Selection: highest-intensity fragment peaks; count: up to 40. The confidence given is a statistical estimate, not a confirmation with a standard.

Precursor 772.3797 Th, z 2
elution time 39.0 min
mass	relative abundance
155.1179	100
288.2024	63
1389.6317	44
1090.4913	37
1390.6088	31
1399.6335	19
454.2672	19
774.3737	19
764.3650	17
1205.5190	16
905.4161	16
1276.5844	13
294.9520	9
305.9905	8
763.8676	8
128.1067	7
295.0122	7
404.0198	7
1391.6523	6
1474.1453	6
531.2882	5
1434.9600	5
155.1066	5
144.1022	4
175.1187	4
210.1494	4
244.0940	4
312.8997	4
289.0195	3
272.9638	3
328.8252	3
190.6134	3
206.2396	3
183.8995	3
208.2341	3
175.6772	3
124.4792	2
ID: (ac)-ILANGQMNEQDIR (confidence 0.99)
Modified residues: acetylation on the N-terminus
Chemical formula: C63H106N20O23S
Monoisotopic mass: 1542.7460 Da
Mass error: -0.8 ppm
Intensity explained: 35%
Observed mass: 1542.745 Da
Residues the ladder does not order: I1-N4, G5-Q6, N8-E9, Q10-D11
Assigned peaks:
| m/z | ion |
|---|---|
| 128.1067 | a1 |
| 175.1187 | y1 |
| 288.2024 | y2 |
| 454.2672 | b4 |
| 531.2882 | y4 |
| 763.8676 | parent-NH3 2+ |
| 774.3737 | y6 |
| 905.4161 | y7 |
| 1090.4913 | y9 |

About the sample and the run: Source species: Homo sapiens. Peptides were generated by digestion with trypsin. Fragmentation = HCD.